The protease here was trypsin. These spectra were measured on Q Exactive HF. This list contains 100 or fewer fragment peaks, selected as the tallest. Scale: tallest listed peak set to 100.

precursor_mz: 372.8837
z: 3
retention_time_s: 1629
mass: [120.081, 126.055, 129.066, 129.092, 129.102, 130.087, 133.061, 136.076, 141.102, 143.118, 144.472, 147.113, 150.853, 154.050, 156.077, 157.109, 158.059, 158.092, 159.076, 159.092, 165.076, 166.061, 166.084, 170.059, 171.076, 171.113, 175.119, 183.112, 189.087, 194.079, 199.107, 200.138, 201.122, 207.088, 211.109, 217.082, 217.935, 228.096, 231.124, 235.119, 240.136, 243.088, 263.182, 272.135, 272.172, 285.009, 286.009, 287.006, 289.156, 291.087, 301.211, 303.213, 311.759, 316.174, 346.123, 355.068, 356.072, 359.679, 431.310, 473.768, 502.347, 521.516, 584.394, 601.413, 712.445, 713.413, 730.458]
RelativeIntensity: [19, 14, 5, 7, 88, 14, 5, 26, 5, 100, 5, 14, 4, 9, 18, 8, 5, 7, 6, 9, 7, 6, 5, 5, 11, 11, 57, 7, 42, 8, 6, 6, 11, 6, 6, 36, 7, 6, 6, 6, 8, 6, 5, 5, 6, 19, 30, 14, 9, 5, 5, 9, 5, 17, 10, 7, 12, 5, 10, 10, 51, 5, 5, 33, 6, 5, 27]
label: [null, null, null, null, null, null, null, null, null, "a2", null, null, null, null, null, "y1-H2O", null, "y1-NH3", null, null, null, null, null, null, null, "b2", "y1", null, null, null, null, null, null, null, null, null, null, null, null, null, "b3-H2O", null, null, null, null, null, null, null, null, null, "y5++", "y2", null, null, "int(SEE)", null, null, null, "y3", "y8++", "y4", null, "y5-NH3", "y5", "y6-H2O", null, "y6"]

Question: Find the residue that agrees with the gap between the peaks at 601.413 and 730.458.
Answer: The spacing comes out at 129.045. That corresponds to glutamate (E), residue mass 129.043.

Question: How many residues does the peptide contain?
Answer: The peptide is 10 residues long.

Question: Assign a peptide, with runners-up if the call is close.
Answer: GISEEVAKKR (0.99)

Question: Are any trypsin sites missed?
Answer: Missed sites: 2, after K8 and K9.

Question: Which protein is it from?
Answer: 60S ribosomal protein L24a (ABL_08350, A0A100IQU9, Aspergillus niger), residues 469 to 478; it is shared, with other genes numbering 10.

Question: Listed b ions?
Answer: b2.

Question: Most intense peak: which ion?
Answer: m/z 143.118 is assigned as a2, that is, the first 2 residues (GI), charge 1+, minus CO.